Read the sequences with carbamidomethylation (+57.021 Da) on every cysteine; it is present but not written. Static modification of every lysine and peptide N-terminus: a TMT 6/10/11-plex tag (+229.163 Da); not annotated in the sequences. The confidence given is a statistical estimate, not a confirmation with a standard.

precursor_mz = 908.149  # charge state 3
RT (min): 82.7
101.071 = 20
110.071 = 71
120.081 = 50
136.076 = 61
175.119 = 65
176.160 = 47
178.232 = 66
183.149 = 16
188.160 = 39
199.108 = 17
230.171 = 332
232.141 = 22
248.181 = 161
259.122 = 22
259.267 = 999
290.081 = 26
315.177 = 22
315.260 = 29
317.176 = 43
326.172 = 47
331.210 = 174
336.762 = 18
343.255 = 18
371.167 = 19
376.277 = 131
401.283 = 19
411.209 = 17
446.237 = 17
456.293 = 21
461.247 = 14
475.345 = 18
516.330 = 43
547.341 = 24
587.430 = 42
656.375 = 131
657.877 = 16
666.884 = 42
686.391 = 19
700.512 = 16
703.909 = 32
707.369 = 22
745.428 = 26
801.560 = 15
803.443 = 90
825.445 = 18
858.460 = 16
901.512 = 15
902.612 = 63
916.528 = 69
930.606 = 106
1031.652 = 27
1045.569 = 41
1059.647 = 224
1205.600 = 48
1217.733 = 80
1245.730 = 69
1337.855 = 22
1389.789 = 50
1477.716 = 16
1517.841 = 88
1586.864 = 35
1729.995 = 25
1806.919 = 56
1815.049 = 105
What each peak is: 101.07 (imm(Q)), 120.08 (imm(F)), 175.12 (y1), 230.17 (tag ion), 232.14 (y2), 326.17 (internal PLD), 331.21 (y3), 401.28 (b3++), 446.24 (y4), 587.43 (b1), 656.38 (y6), 657.88 (b7-H2O++), 666.88 (b7++), 686.39 (b8-H2O++), 700.51 (b2), 801.56 (b3), 803.44 (y7), 902.61 (a4), 916.53 (y8), 930.61 (b4), 1031.65 (a5), 1045.57 (y9), 1059.65 (b5), 1205.60 (y10), 1217.73 (a6), 1245.73 (b6), 1389.79 (b8), 1477.72 (y13), 1517.84 (b9), 1806.92 (b11)
Suggested sequence: KITEEWSGQCEIFPLDVGR 0.50 or KITEEWSGQCELFPLDVGR 0.50

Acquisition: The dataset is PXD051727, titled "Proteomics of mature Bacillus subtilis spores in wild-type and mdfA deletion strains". Sampled organism(s): Bacillus subtilis PY79. Experimental condition: strain: PY79; material: mature spores; extract: high pH reversed-phase peptide fraction; fraction: 5. The protease here was trypsin. Measured on Orbitrap Fusion.